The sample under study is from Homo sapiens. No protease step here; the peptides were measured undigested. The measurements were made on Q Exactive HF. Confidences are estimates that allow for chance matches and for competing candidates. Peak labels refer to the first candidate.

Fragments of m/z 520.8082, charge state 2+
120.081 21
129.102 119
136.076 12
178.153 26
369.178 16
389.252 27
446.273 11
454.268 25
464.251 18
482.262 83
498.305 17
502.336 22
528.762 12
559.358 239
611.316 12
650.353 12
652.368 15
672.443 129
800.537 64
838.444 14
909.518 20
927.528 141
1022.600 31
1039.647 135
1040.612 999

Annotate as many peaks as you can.
389.252 y3 +TRI, 502.336 y4 +L, 559.358 y5 +G, 672.443 y6 +L, 800.537 y7 +K, 369.178 b3 +(-17.03)-QEK, 482.262 b4 +L, 652.368 b6 +GL, 909.518 b8 +TR, 464.251 b4-H2O, 454.268 a4, 1040.612 p

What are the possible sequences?
(-17.03)-QEKLGLTRI
Conf.: near certain

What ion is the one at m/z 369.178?
Assignment for m/z 369.178: b3, i.e. the first 3 residues (QEK), charge 1+.